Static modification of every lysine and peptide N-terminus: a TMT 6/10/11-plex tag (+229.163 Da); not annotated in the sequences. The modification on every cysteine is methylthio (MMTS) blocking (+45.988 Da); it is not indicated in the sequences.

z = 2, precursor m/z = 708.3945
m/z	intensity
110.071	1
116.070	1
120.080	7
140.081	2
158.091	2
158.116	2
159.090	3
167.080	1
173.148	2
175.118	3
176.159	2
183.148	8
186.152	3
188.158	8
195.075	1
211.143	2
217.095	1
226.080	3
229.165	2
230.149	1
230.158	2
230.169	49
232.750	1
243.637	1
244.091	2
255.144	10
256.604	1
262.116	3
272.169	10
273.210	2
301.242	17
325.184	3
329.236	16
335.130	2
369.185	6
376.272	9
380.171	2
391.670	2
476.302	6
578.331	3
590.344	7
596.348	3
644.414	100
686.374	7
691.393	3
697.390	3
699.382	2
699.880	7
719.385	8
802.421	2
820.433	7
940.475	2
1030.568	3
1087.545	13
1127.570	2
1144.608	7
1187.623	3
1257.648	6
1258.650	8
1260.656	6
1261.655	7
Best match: VFNETPINPR
Certainty: 99%
Mass error: -1.9 ppm | Explained intensity: 48% | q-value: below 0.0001 | Order not shown by the fragments: P6-I7
Assigned peaks:
* 120.080 = Imm-F
* 158.091 = y1-NH3+
* 175.118 = y1+
* 230.169 = intact tag
* 255.144 = y2-NH3+
* 272.169 = y2+
* 301.242 = a1+
* 325.184 = internal PIN
* 329.236 = b1+
* 369.185 = y3-NH3+
* 476.302 = b2+
* 590.344 = b3+
* 596.348 = y5+
* 691.393 = a4+
* 697.390 = y6+
* 699.382 = prec-H2O++
* 699.880 = prec-NH3++
* 719.385 = b4+
* 802.421 = b5-H2O+
* 820.433 = b5+
* 940.475 = y8+
* 1030.568 = b7+
* 1087.545 = y9+
* 1144.608 = b8+

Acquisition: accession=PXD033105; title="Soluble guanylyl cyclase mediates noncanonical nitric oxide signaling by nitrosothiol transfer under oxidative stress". Organisms in this study: Mus musculus and Rattus norvegicus. The digesting enzyme was trypsin. Source instrument: Q Exactive HF.